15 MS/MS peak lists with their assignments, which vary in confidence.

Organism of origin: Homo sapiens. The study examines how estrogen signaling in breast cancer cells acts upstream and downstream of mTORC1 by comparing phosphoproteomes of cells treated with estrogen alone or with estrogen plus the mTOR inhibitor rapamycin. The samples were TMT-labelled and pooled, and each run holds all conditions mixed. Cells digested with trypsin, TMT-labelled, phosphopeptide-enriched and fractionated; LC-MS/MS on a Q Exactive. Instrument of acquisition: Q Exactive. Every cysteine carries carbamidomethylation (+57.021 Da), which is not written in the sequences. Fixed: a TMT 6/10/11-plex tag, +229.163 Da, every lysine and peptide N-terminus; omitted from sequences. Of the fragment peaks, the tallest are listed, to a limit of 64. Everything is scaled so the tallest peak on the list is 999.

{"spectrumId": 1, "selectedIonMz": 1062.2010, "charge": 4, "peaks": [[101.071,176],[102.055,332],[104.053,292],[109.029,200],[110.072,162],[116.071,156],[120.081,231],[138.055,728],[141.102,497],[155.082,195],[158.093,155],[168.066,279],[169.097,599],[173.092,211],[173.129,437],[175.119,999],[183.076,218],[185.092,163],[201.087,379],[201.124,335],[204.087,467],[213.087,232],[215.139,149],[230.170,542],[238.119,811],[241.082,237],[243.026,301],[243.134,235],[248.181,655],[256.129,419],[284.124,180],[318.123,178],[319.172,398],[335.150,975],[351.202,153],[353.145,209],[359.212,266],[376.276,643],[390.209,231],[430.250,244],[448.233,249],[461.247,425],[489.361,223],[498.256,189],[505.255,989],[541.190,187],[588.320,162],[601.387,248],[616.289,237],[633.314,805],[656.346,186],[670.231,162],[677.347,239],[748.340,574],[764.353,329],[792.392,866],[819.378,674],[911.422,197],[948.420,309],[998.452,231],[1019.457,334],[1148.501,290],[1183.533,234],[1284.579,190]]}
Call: unknown

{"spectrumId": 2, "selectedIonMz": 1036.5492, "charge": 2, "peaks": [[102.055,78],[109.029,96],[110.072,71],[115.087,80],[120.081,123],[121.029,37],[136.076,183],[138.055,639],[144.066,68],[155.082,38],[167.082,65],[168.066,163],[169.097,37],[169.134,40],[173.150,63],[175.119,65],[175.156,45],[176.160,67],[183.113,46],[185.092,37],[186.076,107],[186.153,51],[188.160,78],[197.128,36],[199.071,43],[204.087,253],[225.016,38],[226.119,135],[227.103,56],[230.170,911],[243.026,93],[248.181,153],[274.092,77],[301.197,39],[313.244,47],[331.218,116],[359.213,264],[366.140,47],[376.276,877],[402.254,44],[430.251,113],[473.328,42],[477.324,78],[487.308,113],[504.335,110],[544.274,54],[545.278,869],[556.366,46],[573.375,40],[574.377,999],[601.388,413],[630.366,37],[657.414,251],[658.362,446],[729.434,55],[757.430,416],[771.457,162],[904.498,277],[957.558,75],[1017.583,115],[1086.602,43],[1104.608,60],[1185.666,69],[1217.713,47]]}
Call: EADLVFISVNT(+79.97)PTK
Estimated confidence: very likely, 90%
Next best: -
Mods: phosphorylation on T11; Formula: C85[13C]8H153N18[15N]2O30P; Theoretical neutral mass: 2071.1008 Da; Mass error: -8.2 ppm; Bonds covered: 11 of 13
Matched peaks:
immonium E	102.055
immonium F	120.081
tag ion	230.170
a1	331.218
b1	359.213
y1	376.276
a2	402.254
b2	430.251
y2	477.324
b3	545.278
y3-H2O	556.366
y3	574.377
a4	630.366
y4-H3PO4	657.414
b4	658.362
a5	729.434
b5	757.430
y5-H3PO4	771.457
b6	904.498
y7-H3PO4	957.558
b7	1017.583
b8-H2O	1086.602
b8	1104.608
b9-H2O	1185.666
y9-H3PO4	1217.713

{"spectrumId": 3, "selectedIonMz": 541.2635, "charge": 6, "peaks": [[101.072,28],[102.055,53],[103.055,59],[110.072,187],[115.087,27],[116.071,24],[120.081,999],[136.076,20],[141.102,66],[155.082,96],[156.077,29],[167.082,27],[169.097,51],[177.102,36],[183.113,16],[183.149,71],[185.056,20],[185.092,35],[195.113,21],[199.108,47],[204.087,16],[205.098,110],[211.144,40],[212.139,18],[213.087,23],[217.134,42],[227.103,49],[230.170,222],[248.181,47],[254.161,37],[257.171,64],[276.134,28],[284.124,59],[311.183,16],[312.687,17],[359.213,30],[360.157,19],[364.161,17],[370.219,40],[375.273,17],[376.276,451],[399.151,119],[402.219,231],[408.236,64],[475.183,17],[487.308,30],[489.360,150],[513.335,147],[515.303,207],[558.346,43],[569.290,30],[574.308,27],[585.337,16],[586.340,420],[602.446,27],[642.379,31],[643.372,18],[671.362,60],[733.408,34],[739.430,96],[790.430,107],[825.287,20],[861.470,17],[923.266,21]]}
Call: no reliable match

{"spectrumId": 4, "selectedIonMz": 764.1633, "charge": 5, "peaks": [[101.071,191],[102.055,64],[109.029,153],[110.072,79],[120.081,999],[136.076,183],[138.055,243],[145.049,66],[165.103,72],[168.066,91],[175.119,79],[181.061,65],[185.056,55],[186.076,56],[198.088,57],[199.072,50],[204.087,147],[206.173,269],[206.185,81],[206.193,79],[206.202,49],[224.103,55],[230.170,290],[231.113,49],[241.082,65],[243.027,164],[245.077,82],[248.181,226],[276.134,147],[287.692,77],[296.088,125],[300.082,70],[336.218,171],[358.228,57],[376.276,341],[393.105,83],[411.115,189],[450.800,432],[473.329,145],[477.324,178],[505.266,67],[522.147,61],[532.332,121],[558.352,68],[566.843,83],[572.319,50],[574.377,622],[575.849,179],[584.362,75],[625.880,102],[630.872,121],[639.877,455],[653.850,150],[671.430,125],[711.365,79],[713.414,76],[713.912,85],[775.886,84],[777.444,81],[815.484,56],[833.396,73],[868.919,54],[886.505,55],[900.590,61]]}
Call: KVVDYSQFQES(+79.97)DDADEDYGRDSGPPTK with an M+1 precursor
Estimated confidence: very likely, 95%
Next best: -
Mods: phosphorylation on S11; Formula: C153[13C]12H251N37[15N]3O61P; Theoretical neutral mass: 3814.7820 Da; Bonds covered: 17 of 26
Matched peaks:
immonium Q	101.071
immonium E	102.055
immonium F	120.081
immonium Y	136.076
tag ion	230.170
int DE	245.077
int QF	276.134
y3++	287.692
y4++	336.218
y1	376.276
b4++	450.800
y2	477.324
b5++	532.332
b6-H2O++	566.843
y9++	572.319
y3	574.377
b6++	575.849
b7-H2O++	630.872
b7++	639.877
y10++	653.850
y4	671.430
y11++	711.365
b8++	713.414
b8++ isotope	713.912
y12++	775.886
b9++	777.444
y6	815.484
y13++	833.396
y14++	868.919
b4	900.590

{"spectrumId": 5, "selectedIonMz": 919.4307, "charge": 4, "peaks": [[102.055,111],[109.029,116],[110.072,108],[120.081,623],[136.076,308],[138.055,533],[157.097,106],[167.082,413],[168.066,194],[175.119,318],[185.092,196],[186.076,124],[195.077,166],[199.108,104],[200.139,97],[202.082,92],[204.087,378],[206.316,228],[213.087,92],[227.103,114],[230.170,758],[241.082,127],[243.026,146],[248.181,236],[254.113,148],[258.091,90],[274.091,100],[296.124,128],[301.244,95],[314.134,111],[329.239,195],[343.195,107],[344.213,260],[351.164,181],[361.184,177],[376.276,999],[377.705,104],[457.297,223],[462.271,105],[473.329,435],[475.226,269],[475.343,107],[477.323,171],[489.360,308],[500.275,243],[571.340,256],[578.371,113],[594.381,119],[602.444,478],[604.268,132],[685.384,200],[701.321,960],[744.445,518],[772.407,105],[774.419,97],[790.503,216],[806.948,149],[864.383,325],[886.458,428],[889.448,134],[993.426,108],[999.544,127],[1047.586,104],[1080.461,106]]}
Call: unassigned

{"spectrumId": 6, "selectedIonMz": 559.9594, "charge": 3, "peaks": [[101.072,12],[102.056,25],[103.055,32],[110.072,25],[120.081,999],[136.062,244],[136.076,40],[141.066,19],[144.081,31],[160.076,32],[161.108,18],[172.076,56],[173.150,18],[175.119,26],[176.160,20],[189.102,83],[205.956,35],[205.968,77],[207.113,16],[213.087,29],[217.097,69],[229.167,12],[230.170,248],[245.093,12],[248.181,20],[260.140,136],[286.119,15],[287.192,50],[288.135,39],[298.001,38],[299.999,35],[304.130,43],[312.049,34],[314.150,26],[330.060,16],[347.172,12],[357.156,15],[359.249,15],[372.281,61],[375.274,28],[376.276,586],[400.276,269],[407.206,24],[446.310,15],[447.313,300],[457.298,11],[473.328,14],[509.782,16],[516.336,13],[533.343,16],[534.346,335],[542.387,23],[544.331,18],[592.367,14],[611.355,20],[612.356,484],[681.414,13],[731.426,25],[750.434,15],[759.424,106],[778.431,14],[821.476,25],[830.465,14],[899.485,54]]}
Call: GLPDFAS(+79.97)FSAK
Estimated confidence: near certain, 99%
Next best: -
Mods: phosphorylation on S7; Formula: C69[13C]8H119N14[15N]2O23P; Theoretical neutral mass: 1676.8581 Da; Mass error: -1.0 ppm; Bonds covered: 9 of 10
Matched peaks:
immonium F	120.081
int PD	213.087
tag ion	230.170
b1	287.192
y1-NH3	359.249
a2	372.281
y1	376.276
b2	400.276
y2	447.313
y3-H2O	516.336
y3	534.346
b4	612.356
y4	681.414
a5	731.426
y5-H3PO4	750.434
b5	759.424
y6-H3PO4	821.476
b6	830.465
b7-H3PO4	899.485

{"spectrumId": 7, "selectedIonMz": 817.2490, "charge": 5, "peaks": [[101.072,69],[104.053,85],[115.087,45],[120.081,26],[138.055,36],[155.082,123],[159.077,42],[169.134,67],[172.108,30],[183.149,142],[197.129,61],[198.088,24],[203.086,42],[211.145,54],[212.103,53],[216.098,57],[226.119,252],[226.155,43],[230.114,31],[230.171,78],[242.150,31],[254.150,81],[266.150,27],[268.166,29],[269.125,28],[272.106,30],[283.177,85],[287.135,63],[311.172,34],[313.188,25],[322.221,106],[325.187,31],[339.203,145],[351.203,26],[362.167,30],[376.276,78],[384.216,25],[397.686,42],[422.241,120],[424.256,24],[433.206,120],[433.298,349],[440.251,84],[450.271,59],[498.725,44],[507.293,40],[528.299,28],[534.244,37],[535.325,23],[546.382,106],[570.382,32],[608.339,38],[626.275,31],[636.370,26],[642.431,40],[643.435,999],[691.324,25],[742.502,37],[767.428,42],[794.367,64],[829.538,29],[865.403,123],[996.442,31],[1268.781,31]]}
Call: unassigned

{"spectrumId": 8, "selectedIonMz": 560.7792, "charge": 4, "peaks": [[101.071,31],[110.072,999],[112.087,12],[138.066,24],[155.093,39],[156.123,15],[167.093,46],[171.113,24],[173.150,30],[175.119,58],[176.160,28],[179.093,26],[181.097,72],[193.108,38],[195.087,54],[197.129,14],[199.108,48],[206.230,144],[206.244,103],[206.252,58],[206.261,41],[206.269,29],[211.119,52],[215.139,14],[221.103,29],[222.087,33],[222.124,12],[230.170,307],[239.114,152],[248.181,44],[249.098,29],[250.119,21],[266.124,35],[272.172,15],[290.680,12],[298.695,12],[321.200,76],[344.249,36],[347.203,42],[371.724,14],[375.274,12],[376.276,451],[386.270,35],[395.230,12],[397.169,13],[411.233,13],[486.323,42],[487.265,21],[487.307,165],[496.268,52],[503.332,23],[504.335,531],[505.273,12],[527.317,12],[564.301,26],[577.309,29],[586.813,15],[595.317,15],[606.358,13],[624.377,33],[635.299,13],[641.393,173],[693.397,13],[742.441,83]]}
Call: RTHS(+79.97)AGTS(+79.97)PTITHQK
Estimated confidence: toss-up, 50%
Next best: RT(+79.97)HSAGTS(+79.97)PTITHQK (long shot, 20%); RTHS(+79.97)AGT(+79.97)SPTITHQK (long shot, 10%); RTHS(+79.97)AGTSPT(+79.97)ITHQK (long shot, 10%)
Localization is not certain.
Matched peaks under the best match:
immonium Q	101.071
immonium H	110.072
immonium R-NH3	112.087
int PT-CO	171.113
int PT-H2O	181.097
int TI-H2O	197.129
int PT	199.108
int TH-CO	211.119
int TI	215.139
int TH-H2O	221.103
tag ion	230.170
int TH	239.114
int HQ	266.124
y3++	321.200
b4-H3PO4++	347.203
y4++	371.724
y1	376.276
b1	386.270
b6-H3PO4++	411.233
y2-H2O	486.323
y2	504.335
y7++	527.317
b3	624.377
y3	641.393
b4-H3PO4	693.397
y4	742.441

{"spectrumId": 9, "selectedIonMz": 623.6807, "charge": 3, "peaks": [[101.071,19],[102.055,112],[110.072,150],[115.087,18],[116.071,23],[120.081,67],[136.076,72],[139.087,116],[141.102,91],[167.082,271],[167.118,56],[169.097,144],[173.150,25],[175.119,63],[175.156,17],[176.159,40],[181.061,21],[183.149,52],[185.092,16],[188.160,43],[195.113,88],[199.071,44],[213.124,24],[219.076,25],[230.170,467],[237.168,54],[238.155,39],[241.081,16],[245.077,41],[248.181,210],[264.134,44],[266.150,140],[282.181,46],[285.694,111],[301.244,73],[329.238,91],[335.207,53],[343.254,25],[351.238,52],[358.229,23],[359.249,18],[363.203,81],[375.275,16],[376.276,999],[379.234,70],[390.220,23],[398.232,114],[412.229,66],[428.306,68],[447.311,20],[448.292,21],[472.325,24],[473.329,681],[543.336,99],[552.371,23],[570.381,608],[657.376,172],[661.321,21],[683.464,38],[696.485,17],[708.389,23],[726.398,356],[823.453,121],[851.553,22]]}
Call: VVDNS(+79.97)PPPALPPK
Estimated confidence: near certain, 99%
Next best: -
Mods: phosphorylation on S5; Formula: C77[13C]8H140N17[15N]2O25P; Theoretical neutral mass: 1868.0214 Da; Mass error: -0.6 ppm; Bonds covered: 9 of 12
Matched peaks:
int PA-CO	141.102
int PP-CO	167.118
int PA	169.097
int PP	195.113
tag ion	230.170
y2++	237.168
int PPA	266.150
int PAL	282.181
y3++	285.694
a1	301.244
b1	329.238
y1-NH3	359.249
int PPPA	363.203
y1	376.276
int PPAL	379.234
b2	428.306
y2	473.329
b3	543.336
y3-H2O	552.371
y3	570.381
b4	657.376
y4	683.464
b5-H3PO4	726.398
b6-H3PO4	823.453
y6	851.553

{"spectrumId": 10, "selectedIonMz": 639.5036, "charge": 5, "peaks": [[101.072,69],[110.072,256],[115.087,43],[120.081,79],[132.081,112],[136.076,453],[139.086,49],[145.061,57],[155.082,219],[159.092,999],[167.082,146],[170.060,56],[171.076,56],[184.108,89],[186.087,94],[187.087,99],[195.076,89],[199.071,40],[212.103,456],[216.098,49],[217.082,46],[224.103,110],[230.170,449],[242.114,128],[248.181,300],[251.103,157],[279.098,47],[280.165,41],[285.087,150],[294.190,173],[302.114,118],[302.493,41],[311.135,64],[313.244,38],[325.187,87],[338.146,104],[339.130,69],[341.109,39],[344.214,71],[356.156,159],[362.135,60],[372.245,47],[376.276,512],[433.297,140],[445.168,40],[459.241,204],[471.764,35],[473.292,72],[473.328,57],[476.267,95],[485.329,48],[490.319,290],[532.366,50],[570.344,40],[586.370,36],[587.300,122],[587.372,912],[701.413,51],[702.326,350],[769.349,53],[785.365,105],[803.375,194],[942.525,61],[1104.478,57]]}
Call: unassigned

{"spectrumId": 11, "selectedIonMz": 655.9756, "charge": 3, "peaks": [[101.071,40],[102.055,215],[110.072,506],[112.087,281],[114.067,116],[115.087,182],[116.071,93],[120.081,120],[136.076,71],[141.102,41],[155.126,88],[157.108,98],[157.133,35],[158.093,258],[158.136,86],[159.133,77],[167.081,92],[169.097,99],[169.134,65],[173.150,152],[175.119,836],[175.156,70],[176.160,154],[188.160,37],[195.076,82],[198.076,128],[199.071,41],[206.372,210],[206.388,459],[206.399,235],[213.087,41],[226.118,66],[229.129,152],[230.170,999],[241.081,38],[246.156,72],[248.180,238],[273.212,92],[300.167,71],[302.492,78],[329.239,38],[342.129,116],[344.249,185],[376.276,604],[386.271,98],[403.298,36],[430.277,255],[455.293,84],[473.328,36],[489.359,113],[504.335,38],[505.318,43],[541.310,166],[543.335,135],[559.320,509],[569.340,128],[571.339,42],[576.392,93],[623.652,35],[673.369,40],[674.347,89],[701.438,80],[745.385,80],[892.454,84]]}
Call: RS(+79.97)RPTS(+79.97)FADELAAR
Estimated confidence: likely, 70%
Next best: RS(+79.97)RPT(+79.97)SFADELAAR (long shot, 20%); RSRPT(+79.97)S(+79.97)FADELAAR (long shot, 5%)
Localization is not certain.
Matched peaks under the best match:
immonium E	102.055
immonium R-NH3	112.087
immonium F	120.081
y1-H2O	157.108
y1-NH3	158.093
y1	175.119
y2-NH3	229.129
tag ion	230.170
y2	246.156
y3-NH3	300.167
b1	386.271
y4	430.277
b2-H3PO4	455.293
y5-H2O	541.310
y5	559.320
y6	674.347
y7	745.385
y8	892.454

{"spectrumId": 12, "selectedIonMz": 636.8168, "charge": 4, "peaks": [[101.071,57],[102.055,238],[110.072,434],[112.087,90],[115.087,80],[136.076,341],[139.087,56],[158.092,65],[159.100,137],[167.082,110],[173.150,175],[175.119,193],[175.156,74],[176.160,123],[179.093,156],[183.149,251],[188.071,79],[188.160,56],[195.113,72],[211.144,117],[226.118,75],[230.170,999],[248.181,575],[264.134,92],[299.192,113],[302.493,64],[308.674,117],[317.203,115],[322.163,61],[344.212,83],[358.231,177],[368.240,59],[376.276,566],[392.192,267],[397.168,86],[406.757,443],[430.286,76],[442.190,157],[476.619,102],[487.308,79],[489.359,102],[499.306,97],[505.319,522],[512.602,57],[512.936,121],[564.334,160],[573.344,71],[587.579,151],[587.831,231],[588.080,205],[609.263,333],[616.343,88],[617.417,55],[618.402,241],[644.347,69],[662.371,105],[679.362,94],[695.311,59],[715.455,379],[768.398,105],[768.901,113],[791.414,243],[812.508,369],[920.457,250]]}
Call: not identified

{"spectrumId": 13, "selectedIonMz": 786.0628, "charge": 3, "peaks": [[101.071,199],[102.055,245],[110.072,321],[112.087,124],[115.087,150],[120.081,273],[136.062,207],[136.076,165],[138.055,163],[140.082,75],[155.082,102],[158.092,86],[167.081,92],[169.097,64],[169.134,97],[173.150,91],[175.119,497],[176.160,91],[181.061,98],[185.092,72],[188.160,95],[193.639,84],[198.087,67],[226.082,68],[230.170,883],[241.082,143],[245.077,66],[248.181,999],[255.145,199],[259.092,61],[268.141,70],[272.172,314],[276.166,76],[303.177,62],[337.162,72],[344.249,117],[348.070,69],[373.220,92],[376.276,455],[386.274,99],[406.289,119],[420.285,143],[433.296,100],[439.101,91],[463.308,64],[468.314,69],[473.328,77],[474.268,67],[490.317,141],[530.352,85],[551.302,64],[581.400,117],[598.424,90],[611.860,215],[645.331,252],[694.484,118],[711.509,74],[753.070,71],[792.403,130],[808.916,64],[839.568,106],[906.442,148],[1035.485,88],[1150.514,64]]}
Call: RVLLQAS(+79.97)QDENFGNTTPR with an M+1 precursor
Estimated confidence: near certain, 99%
Next best: -
Mods: phosphorylation on S7; Formula: C94[13C]4H161N29[15N]O35P; Theoretical neutral mass: 2354.1583 Da; Bonds covered: 13 of 17
Matched peaks:
immonium Q	101.071
immonium E	102.055
immonium R-NH3	112.087
immonium F	120.081
y1-NH3	158.092
y1	175.119
b1++	193.639
tag ion	230.170
y2-NH3	255.145
y2	272.172
y3	373.220
b1	386.274
b5++	420.285
b2-NH3	468.314
y4	474.268
b7-H3PO4++	490.317
b3-NH3	581.400
b3	598.424
b9-H3PO4++	611.860
y6	645.331
b4-NH3	694.484
b4	711.509
prec-H3PO4+++	753.070
y7	792.403
b5	839.568
y8	906.442
y9	1035.485
y10	1150.514

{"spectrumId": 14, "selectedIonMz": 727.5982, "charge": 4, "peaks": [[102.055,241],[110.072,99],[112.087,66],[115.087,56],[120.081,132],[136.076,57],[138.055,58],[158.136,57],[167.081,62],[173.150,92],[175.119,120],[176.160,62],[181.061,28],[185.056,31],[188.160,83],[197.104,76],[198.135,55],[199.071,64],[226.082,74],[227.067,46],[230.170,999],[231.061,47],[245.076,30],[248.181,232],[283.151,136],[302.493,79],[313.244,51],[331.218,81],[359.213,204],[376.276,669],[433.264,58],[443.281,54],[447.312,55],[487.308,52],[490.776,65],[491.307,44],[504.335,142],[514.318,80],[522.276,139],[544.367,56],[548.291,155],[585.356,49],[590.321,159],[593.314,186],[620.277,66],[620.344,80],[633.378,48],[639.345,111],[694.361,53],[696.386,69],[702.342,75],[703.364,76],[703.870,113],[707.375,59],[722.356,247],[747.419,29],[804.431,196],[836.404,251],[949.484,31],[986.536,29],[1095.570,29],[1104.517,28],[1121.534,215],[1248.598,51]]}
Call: EYAENIGDGRS(+79.97)PEFRENEQK with an M+1 precursor
Estimated confidence: near certain, 99%
Next best: -
Mods: phosphorylation on S11; Formula: C115[13C]8H191N32[15N]2O45P; Theoretical neutral mass: 2905.3649 Da; Bonds covered: 13 of 19
Matched peaks:
immonium E	102.055
immonium R-NH3	112.087
immonium F	120.081
immonium Y	136.076
tag ion	230.170
a1	331.218
b1	359.213
y1	376.276
y2-NH3	487.308
y2	504.335
b2	522.276
y7++	590.321
b3	593.314
y3	633.378
y9-H2O++	694.361
b11-H3PO4++	702.342
y9++	703.364
y9++ isotope	703.870
b4	722.356
y4	747.419
b5	836.404
b6	949.484
b8	1121.534

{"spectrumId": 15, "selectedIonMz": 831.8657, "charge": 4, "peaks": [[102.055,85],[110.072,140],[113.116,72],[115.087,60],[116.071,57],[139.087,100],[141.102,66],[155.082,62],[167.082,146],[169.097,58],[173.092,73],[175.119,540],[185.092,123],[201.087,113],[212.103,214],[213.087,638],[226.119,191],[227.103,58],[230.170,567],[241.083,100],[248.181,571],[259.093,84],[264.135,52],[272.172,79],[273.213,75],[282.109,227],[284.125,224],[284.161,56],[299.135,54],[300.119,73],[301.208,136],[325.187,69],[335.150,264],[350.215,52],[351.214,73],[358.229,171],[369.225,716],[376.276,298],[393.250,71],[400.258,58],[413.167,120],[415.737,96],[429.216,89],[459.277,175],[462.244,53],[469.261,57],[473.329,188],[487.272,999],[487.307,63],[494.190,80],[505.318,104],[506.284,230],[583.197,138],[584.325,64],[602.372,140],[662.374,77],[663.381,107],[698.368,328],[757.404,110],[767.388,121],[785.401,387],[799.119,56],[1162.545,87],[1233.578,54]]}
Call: not identified